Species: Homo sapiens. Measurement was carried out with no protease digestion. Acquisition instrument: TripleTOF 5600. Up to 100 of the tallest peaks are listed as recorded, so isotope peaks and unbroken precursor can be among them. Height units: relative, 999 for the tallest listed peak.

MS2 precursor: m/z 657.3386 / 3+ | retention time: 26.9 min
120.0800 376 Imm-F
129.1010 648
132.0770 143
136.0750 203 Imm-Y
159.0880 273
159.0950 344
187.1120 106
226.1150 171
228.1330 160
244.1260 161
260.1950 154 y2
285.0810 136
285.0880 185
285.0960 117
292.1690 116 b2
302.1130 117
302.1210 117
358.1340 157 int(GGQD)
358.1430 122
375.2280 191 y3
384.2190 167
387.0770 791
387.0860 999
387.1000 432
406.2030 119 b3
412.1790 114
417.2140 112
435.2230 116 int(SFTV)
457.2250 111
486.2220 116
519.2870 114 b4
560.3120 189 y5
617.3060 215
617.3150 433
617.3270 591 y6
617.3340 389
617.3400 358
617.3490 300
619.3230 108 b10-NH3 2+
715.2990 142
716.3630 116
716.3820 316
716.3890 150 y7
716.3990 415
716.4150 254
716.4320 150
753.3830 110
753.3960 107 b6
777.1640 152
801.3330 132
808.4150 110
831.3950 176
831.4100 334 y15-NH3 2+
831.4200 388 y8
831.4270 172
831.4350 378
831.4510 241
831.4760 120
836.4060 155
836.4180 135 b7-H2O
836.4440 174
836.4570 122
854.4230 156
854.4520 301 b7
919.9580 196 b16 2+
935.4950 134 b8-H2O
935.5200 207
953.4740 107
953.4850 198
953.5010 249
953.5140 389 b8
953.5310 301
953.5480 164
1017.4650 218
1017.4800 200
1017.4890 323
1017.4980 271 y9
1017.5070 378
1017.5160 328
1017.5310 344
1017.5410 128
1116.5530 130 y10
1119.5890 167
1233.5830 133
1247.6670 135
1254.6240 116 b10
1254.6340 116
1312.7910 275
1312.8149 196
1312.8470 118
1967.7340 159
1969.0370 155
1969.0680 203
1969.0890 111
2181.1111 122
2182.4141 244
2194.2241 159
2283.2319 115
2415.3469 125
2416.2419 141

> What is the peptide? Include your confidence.
YKNISFTVWDVGGQDKI (99%)

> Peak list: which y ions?
y2, y3, y5, y6, y7, y8, y9 and y10.